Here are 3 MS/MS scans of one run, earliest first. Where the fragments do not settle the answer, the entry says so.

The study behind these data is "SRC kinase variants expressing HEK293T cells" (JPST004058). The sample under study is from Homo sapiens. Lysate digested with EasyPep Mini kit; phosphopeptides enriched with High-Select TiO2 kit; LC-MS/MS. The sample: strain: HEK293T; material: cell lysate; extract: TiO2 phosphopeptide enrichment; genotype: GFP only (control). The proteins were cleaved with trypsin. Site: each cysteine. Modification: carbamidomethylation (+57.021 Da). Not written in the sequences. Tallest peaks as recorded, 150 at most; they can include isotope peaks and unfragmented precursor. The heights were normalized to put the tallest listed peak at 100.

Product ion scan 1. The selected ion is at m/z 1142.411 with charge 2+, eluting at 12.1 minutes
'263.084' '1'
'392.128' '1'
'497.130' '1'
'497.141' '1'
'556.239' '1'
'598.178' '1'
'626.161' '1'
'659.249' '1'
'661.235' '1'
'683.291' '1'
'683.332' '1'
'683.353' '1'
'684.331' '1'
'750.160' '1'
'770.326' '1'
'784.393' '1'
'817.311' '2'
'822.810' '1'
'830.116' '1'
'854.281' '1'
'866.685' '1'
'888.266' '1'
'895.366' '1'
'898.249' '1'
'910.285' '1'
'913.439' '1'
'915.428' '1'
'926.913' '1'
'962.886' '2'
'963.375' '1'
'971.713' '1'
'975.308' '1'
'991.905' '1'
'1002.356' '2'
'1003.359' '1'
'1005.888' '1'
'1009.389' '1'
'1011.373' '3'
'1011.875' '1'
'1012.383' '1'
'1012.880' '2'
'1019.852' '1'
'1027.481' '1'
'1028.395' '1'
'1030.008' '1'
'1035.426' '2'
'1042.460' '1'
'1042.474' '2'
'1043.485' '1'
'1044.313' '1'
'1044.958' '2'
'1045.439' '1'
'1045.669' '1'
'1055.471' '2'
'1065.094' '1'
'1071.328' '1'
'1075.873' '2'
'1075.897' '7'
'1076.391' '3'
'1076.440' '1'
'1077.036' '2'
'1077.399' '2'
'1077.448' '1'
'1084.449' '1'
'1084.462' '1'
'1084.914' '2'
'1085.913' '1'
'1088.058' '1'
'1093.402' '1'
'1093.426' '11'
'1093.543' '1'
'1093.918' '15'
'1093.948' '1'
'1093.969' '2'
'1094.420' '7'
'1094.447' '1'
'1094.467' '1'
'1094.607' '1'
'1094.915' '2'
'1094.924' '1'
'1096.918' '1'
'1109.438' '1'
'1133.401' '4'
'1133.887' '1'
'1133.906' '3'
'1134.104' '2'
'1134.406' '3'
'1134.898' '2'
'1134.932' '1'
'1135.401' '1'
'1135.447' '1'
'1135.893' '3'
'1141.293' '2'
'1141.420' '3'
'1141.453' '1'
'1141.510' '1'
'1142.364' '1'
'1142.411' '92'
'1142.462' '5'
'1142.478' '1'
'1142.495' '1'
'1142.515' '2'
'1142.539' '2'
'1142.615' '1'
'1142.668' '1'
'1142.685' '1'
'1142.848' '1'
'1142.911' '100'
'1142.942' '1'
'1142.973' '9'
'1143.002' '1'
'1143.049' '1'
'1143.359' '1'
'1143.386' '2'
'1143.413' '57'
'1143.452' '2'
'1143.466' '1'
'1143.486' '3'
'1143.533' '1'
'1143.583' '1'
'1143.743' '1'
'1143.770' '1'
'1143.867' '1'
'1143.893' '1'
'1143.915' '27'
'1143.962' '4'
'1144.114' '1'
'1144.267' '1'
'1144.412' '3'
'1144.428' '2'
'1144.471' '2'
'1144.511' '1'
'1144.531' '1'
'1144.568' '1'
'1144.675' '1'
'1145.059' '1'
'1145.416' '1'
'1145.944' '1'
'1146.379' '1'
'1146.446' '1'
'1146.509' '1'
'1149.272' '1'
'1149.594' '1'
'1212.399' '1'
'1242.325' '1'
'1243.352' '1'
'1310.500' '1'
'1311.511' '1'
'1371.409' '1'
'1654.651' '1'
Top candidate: KPAQEETEET[Phospho]SSQES[Phospho]AEED
Estimated confidence: very low
Runners-up: KPAQEETEETS[Phospho]SQES[Phospho]AEED, very low; KPAQEETEETSS[Phospho]QES[Phospho]AEED, very low
Localization is not certain.
Source protein: High mobility group protein HMGI-C (HMGA2, P52926)
Ion assignments (first sequence):
1142.411 → parent++
1093.918 → parent-H3PO4++ isotope
1093.426 → parent-H3PO4++
1075.897 → b18++
1094.420 → parent-H3PO4++ 2nd isotope
1133.401 → parent-H2O++
1011.373 → b17++
1134.406 → parent-H2O++ 2nd isotope
1133.906 → parent-H2O++ isotope
1076.391 → b18++ isotope
1042.474 → b9
1134.898 → parent-H2O++ 3rd isotope
1012.880 → b17++ 3rd isotope
1002.356 → b17-H2O++
497.130 → internal ES[Phospho]AE
1242.325 → y10
661.235 → y6-H3PO4
1011.875 → b17++ isotope
263.084 → y2
392.128 → y3
1043.485 → b9 isotope
1310.500 → b11
1311.511 → b11 isotope
1012.383 → b17++ 2nd isotope
913.439 → b8
1133.887 → parent-NH3++
1371.409 → y11
963.375 → y9-H3PO4
683.332 → b6
1044.313 → y9-NH3
1654.651 → b14
784.393 → b7

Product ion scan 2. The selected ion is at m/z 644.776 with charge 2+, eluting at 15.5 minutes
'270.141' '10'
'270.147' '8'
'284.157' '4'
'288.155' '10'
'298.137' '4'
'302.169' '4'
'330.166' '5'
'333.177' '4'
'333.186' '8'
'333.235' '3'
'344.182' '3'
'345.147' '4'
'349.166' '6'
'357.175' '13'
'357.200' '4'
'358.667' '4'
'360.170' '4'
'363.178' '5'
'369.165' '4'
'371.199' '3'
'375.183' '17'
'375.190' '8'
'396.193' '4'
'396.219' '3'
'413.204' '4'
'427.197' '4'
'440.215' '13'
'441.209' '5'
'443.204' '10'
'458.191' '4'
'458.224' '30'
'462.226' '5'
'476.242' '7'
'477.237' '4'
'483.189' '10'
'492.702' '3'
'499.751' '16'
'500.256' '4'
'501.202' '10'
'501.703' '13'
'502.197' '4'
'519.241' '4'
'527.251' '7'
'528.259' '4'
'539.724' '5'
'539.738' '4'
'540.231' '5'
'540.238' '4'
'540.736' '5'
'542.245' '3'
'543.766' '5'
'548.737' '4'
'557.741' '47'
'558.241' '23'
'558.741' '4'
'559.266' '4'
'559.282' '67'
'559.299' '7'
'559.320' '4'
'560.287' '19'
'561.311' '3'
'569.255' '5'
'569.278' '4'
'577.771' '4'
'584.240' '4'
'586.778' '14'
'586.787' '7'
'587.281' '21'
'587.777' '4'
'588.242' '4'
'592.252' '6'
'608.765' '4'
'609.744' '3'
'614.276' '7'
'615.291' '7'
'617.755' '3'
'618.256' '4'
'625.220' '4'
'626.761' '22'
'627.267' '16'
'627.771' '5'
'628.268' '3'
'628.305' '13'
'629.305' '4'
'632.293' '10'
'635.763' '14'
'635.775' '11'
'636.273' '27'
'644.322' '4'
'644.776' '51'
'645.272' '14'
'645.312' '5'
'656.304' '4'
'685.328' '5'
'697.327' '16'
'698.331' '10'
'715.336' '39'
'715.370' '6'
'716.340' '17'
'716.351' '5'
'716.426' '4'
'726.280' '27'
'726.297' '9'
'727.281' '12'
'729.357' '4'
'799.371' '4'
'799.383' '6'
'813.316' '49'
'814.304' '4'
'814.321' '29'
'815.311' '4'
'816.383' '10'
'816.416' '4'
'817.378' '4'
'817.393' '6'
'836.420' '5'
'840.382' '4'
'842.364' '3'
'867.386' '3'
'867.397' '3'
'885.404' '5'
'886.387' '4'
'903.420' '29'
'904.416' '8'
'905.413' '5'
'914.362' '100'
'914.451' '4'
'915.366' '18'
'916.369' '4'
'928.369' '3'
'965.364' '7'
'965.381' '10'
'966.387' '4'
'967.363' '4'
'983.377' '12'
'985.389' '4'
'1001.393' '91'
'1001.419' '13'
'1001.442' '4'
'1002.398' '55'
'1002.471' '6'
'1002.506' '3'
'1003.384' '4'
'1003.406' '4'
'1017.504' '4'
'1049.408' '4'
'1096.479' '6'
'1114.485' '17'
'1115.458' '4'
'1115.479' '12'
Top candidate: SSLSTSS[Phospho]PESAR
Estimated confidence: high
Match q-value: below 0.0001
Source protein: PACRG-like protein (PACRGL, Q8N7B6)
Ion assignments:
914.362 → y8
1001.393 → y9
559.282 → y5
1002.398 → y9 isotope
644.776 → parent++
813.316 → y7
557.741 → y10++
715.336 → y7-H3PO4
458.224 → b5-H2O
903.420 → y9-H3PO4
814.321 → y7 isotope
636.273 → parent-NH3++
726.280 → y6
558.241 → y10++ isotope
560.287 → y5 isotope
915.366 → y8 isotope
716.340 → y7-H3PO4 isotope
1114.485 → y10
645.272 → parent++ isotope
628.305 → y6-H3PO4
501.703 → y9++ isotope
357.175 → b4-H2O
1115.479 → y10 isotope
983.377 → y9-H2O
727.281 → y6 isotope
635.775 → parent-H2O++
816.383 → y8-H3PO4
501.202 → y9++
632.293 → b7-H3PO4
288.155 → b3
904.416 → y9-H3PO4 isotope
270.147 → b3-H2O
333.186 → y3
375.190 → b4
476.242 → b5
817.393 → y8-H3PO4 isotope
1096.479 → y10-H2O
592.252 → y11-H2O++
905.413 → y9-H3PO4 2nd isotope
462.226 → y4
302.169 → internal LST
558.741 → y10++ 2nd isotope
548.737 → y10-H2O++
629.305 → y6-H3PO4 isotope
916.369 → y8 2nd isotope

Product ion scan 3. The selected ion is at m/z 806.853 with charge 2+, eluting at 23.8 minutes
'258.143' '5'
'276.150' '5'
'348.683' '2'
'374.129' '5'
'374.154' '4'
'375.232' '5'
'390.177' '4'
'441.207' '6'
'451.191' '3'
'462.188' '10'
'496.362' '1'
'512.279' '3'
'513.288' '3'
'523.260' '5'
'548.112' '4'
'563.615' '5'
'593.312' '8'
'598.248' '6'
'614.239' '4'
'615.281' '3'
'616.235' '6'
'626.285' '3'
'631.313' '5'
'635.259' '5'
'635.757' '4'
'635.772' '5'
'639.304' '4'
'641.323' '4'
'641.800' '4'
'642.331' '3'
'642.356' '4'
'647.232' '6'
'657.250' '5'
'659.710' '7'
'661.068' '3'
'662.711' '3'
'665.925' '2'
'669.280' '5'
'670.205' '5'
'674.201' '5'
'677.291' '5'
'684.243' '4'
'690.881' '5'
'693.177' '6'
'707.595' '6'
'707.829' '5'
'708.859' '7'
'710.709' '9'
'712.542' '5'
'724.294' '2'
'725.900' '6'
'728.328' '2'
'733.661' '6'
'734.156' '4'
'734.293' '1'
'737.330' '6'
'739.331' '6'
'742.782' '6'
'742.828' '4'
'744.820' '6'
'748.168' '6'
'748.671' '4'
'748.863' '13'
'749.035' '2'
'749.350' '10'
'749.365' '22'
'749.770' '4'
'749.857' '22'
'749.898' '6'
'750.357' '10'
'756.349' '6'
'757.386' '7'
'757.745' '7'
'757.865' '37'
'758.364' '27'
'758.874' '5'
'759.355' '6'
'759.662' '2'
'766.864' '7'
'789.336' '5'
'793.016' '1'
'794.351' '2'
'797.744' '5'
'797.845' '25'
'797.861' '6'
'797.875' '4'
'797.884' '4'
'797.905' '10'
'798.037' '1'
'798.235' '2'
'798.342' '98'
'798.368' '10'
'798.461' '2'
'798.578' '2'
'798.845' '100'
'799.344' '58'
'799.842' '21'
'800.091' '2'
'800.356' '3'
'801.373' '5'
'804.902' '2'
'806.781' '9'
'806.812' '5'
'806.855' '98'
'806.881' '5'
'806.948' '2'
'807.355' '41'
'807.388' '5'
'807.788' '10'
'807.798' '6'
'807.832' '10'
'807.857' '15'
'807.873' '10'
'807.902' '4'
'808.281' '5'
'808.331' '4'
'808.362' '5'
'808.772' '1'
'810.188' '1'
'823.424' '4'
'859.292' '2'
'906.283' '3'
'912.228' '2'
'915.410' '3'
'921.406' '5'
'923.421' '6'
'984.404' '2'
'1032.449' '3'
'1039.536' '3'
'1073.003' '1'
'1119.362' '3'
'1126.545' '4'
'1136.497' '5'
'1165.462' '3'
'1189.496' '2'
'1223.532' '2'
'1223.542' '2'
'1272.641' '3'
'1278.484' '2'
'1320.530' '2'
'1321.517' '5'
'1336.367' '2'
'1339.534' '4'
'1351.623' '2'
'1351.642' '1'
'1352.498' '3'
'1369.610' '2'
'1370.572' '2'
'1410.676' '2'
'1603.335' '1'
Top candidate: QNFSSQS[Phospho]LEHVEK
Estimated confidence: high
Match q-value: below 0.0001
Source protein: DNA excision repair protein ERCC-6-like (ERCC6L, Q2NKX8)
Ion assignments:
798.342 → parent-NH3++
806.855 → parent++
807.355 → parent++ isotope
757.865 → parent-H3PO4++
758.364 → parent-H3PO4++ isotope
797.845 → parent-H2O++
258.143 → y2-H2O
677.291 → y11-NH3++
669.280 → b11++
1136.497 → y9
921.406 → y7
390.177 → b3
641.323 → y5
823.424 → y7-H3PO4
742.828 → y12++
642.331 → y5 isotope
512.279 → y4
1032.449 → y8-NH3
1223.532 → y10
859.292 → b7
1320.530 → b11-NH3